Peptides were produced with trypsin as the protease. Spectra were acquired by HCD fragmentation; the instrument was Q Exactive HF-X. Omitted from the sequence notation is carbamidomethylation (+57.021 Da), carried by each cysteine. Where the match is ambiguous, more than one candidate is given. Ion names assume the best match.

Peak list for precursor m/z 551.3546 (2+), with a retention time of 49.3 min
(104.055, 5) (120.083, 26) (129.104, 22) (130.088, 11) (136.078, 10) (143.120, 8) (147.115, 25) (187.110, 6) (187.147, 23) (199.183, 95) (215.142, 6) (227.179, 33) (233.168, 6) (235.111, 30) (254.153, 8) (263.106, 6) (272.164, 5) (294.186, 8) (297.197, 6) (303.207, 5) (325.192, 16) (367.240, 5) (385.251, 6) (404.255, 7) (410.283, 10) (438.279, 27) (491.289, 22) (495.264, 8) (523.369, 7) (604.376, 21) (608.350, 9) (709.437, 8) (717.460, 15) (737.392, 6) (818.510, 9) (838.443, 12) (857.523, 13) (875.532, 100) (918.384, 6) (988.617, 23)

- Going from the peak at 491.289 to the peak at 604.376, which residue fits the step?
  Gap 113.087: leucine or isoleucine (L/I), residue mass 113.084.

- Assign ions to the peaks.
  147.115 y1+ +K, 303.207 y3+ +GV, 404.255 y4+ +T, 491.289 y5+ +S, 604.376 y6+ +I, 717.460 y7+ +L, 818.510 y8+ +T, 875.532 y9+ +G, 988.617 y10+ +L, 227.179 b2+ +IL, 385.251 b4+ +GT, 129.104 y1-H2O+, 130.088 y1-NH3+, 857.523 y9-H2O+, 367.240 b4-H2O+, 199.183 a2+, 187.147 internal TL-CO, 215.142 internal TL, 254.153 internal LGT-H2O, 272.164 internal LGT

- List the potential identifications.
  1) ILGTLISTGVK (confidence 99%)
Apparently also in the isolation window: DFTELGSGFK [z=2] - 263.106 b2+, 294.186 y2+, 495.264 y5+, 608.350 y6+, 737.392 y7+, 838.443 y8+